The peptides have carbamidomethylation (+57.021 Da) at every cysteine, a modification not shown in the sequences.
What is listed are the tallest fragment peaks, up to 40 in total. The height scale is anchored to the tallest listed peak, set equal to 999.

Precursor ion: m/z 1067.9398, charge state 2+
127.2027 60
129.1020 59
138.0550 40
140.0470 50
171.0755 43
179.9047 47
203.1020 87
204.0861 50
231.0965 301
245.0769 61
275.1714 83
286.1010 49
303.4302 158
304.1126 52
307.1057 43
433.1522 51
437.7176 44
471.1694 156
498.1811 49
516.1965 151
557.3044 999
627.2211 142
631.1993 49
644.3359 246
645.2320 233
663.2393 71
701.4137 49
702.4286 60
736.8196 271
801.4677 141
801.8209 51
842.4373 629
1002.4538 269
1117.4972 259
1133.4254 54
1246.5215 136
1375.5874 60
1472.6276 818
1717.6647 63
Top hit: TETSDEPEEDCPTSPGQGAK (0.99)
Modifications: only the fixed ones
Molecular formula: C84H131N23O40S
Cleavages seen: 10 of 19
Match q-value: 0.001
Neutral mass: 2133.865 Da
Order taken from the database: T1-E2, T3-E6, P12-T13, P15-Q17, G18-K20
Peak labels: y1-18 129.10 | a2 203.10 | b2 231.10 | internal DE 245.08 | y3 275.17 | internal TSD-18 286.10 | internal TSD 304.11 | internal DEPE 471.17 | b5-18 516.20 | y6 557.30 | internal PEEDC 631.20 | y7 644.34 | b6-18 645.23 | b6 663.24 | y14^2 736.82 | y9 842.44 | y10 1002.45 | y11 1117.50 | b10 1133.43 | y12 1246.52 | y13 1375.59 | y14 1472.63

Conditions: Cleavage enzyme: trypsin. Fragment ions were generated by HCD.